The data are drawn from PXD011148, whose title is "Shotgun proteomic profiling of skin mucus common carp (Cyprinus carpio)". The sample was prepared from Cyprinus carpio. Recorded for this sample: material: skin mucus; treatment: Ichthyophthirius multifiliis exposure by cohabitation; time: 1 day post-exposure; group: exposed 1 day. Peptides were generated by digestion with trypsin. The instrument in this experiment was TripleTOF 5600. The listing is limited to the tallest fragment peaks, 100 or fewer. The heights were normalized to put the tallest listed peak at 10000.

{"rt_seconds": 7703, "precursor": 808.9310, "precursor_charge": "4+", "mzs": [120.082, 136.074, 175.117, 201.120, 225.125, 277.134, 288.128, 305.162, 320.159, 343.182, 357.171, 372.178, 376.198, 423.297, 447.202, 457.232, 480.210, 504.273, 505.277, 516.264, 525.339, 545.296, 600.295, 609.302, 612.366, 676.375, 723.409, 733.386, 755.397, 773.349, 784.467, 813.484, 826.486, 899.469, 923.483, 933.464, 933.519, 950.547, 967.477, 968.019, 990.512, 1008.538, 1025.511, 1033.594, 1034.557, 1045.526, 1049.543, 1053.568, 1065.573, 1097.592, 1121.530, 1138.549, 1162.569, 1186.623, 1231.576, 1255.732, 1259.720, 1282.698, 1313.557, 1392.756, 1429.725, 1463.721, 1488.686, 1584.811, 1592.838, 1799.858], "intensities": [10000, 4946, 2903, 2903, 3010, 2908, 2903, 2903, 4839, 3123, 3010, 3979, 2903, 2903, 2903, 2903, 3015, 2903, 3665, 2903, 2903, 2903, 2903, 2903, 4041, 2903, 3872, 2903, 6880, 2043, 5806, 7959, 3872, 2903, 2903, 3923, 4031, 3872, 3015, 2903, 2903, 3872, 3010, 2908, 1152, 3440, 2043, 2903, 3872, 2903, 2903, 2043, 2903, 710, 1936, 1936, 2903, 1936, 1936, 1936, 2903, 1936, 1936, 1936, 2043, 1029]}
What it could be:
  AFTLGLAGLLGEGVYNFGELLM(ox)HPVLESLR, 90%
Formula: C149H234N36O42S | Matched intensity: 34% | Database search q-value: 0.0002 | Measured neutral mass: 3231.695 Da | Stretches of unproven order: A1-T3, L4-L10, G11-E12, G13-V14, Y15-F17, G18-L21, P24-L26, S28-L29
Fragment matches:
120.082 → immonium F
813.484 → y7
755.397 → y13 2+
136.074 → immonium Y
320.159 → b3
933.519 → y8-NH3
826.486 → b9-H2O
950.547 → y8
1045.526 → y18 2+
967.477 → y16 2+
357.171 → int. LGEG
175.117 → y1
504.273 → y4
1097.592 → y9
1429.725 → b27 2+
1138.549 → y20 2+
1186.623 → y21-NH3 2+